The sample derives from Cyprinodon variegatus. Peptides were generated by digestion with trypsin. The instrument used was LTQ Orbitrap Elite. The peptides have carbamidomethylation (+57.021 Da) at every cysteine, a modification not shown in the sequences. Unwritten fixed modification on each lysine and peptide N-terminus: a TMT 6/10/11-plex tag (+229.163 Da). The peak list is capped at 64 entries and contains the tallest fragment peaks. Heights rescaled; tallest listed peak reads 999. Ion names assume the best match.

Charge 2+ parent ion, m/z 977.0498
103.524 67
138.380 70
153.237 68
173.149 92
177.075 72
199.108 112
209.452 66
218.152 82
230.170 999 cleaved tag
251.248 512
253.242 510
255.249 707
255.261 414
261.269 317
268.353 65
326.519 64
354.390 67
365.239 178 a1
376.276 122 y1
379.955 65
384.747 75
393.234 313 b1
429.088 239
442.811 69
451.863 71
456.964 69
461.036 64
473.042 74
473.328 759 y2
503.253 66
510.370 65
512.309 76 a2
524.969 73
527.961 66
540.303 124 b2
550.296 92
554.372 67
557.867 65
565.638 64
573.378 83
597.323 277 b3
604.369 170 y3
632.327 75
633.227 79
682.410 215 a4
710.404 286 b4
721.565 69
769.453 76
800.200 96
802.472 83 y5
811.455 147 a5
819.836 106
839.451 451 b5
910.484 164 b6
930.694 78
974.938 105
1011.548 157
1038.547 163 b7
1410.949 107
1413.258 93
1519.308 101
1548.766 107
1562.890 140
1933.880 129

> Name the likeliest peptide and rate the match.
1) YFGLEAQLPTMPK [secure, 99%]

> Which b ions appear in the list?
b1, b2, b3, b4, b5, b6 and b7.

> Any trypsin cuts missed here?
There are none.

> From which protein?
MICOS complex subunit MIC13 (A0A3Q2EAH9), residues 58 to 70.

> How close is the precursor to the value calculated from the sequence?
Taking 977.0496 as the calculated m/z, the error equals +0.2 ppm.